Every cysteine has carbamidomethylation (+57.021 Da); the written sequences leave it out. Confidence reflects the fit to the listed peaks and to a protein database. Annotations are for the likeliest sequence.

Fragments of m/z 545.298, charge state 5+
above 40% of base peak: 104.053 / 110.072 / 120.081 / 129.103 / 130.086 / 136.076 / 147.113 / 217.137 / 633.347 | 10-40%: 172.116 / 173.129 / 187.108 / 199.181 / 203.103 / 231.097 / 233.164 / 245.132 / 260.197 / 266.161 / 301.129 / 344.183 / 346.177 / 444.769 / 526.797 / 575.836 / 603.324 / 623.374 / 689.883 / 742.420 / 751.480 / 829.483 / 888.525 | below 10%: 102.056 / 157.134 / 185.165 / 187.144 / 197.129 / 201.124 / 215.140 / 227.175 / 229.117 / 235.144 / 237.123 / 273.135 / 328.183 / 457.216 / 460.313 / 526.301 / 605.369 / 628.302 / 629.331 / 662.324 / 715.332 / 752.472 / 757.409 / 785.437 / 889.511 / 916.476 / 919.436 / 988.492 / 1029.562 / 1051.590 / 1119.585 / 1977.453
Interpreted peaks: 102.056 immonium E | 104.053 immonium M | 110.072 immonium H | 129.103 y1-H2O+ | 130.086 y1-NH3+ | 136.076 immonium Y | 147.113 y1+ | 173.129 SI-CO internal | 187.144 y3++ | 197.129 LT-H2O internal | 199.181 II-CO internal | 201.124 SI internal | 203.103 TE-CO internal | 215.140 LT internal | 217.137 a2+ | 227.175 II internal | 229.117 LN[Deamidated] internal | 231.097 TE internal | 245.132 b2+ | 260.197 y2+ | 266.161 HK internal | 273.135 YH-CO internal | 301.129 YH internal | 328.183 IDV internal | 344.183 LTE internal | 346.177 b3+ | 444.769 y7++ | 457.216 b4-H2O+ | 460.313 y4+ | 526.301 y8++ | 575.836 y9++ | 605.369 y5-H2O+ | 623.374 y5+ | 633.347 y10++ | 689.883 y11++ | 751.480 y6+ | 888.525 y7+ | 916.476 b8+ | 1029.562 b9+ | 1051.590 y8+
Candidates:
- MLTELEKALN[Deamidated]SIIDVYHKYSLIK [fairly high]
- MLTELEKALNSIIDVYHKYSLIK with an M+1 precursor [very low]
Either deamidation, or the instrument picked a heavier isotope.
Modifications: deamidation on N10; Molecular formula: C125H204N28O37S; Explained intensity: 76%; Backbone bonds with an ion: 15 of 22; Protein: Protein S100-A8 (S100A8, P05109); Protein positions: 1-23; Species: Homo sapiens; Precursor neutral mass: 2721.454 Da; Residues the ladder does not order: M1-L2, E4-A8, N10-I12

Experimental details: Derived from Homo sapiens. Experimental condition: material: peripheral blood mononuclear cells; treatment: inflammatory stimulation; extract: cytoplasmic protein fraction; method: Q Exactive, shotgun LC-MS/MS. Digestion enzyme: trypsin. The data were collected using HCD fragmentation.